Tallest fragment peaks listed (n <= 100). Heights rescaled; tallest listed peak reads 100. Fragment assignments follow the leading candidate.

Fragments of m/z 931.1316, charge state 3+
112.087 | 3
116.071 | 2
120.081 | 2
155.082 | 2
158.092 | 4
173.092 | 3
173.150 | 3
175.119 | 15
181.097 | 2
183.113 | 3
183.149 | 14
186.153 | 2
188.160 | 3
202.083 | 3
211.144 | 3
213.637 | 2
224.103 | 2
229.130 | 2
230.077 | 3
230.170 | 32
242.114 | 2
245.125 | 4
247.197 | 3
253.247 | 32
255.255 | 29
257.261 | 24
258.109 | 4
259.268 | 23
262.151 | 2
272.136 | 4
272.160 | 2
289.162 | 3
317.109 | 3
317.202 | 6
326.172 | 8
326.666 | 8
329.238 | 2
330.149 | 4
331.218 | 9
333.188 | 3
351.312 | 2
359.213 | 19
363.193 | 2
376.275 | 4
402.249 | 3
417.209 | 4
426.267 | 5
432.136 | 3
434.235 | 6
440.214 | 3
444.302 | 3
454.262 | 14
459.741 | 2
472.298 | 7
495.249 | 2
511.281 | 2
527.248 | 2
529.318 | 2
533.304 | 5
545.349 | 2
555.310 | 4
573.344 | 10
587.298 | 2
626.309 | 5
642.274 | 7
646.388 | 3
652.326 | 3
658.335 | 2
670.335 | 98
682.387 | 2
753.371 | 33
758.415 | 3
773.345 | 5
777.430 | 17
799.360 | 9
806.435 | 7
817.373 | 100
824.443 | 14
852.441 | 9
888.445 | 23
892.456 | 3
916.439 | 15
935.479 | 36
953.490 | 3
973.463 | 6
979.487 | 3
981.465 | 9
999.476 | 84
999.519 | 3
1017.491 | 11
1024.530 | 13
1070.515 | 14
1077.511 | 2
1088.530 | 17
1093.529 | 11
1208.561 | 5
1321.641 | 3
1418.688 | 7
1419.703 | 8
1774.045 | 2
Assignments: 175.119 (y1 +R); 262.151 (y2 +S); 333.188 (y3 +A); 434.235 (y4 +T); 533.304 (y5 +V); 646.388 (y6 +I); 777.430 (y7 +M); 892.456 (y8 +D); 979.487 (y9 +S); 1093.529 (y10 +N); 1208.561 (y11 +D); 1321.641 (y12 +I); 1418.688 (y13 +P); 852.441 (y16++ +IAT); 317.202 (b1 +(tmt)-S); 454.262 (b2 +H); 555.310 (b3 +T); 670.335 (b4 +D); 817.373 (b5 +M(ox)); 916.439 (b6 +V); 1017.491 (b7 +T); 1088.530 (b8 +A); 158.092 (y1-NH3); 245.125 (y2-NH3); 417.209 (y4-NH3); 652.326 (b4-H2O); 326.666 (b4-H2O++); 753.371 (b5-CH4SO); 799.360 (b5-H2O); 953.490 (b7-CH4SO); 999.476 (b7-H2O); 1024.530 (b8-CH4SO); 1070.515 (b8-H2O); 426.267 (a2); 888.445 (a6); 155.082 (int TA-H2O); 173.092 (int TA); 183.149 (int PI-CO); 202.083 (int NS); 211.144 (int PI); 230.077 (int DN); 272.160 (int VTA); 317.109 (int DNS); 326.172 (int PID); 432.136 (int DNSD); 440.214 (int PIDN); 527.248 (int PIDNS); 642.274 (int PIDNSD); 112.087 (imm. R-NH3); 230.170 (cleaved tag); 1419.703 (y13 13C)
What it could be:
1. (tmt)-SHTDM(ox)VTAIATPIDNSDMIVTASR (confidence 99%)
PTMs: a TMT 6/10/11-plex tag on the N-terminus and oxidation on M5
Molecular formula: C113[13C]4H196N31[15N]O42S2
Mass error: -0.0 ppm
Share of listed intensity explained: 67%
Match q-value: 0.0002
Organism: Pisum sativum
Neutral mass: 2790.373 Da
Residues the ladder does not order: I9-T11

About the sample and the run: Species: Lathyrus oleraceus subsp. oleraceus. The sample: material: seed protein isolate. Digestion protease: trypsin. Instrument | Q Exactive.